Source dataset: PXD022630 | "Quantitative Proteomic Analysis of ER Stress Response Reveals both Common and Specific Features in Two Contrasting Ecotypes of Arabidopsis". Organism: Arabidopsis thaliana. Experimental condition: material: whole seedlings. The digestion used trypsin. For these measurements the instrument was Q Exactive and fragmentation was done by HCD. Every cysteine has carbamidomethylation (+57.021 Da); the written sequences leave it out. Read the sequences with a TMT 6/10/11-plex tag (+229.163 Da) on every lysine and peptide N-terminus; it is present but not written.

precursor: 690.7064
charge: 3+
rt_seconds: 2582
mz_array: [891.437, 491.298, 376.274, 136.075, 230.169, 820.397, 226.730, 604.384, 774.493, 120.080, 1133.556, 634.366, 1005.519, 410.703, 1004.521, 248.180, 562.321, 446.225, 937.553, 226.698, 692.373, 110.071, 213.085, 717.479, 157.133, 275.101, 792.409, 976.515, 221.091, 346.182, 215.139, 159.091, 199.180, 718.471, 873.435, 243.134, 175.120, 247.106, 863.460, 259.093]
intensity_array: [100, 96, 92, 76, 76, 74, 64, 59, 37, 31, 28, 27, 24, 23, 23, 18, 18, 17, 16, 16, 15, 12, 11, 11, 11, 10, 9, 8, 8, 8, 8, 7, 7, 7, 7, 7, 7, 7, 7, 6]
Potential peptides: {"FNAEEAIEYGLIDK": "near certain, 99%"}
Molecular formula: C89[13C]8H150N18[15N]2O29; Calculated mass: 2069.1087 Da; Intensity explained: 67%; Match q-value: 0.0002; Residues whose order the peaks leave open: F1-A3, I12-D13
Peak assignments:
- Imm-F, 120.080
- Imm-Y, 136.075
- IE-CO internal, 215.139
- YG internal, 221.091
- cleaved tag, 230.169
- IE internal, 243.134
- EE internal, 259.093
- y1, 376.274
- b3, 562.321
- y3, 604.384
- y4, 717.479
- y4 iso1, 718.471
- y5, 774.493
- a5, 792.409
- b5, 820.397
- b6-H2O, 873.435
- b6, 891.437
- y6, 937.553
- a7, 976.515
- b7, 1004.521
- b7 iso1, 1005.519
- b8, 1133.556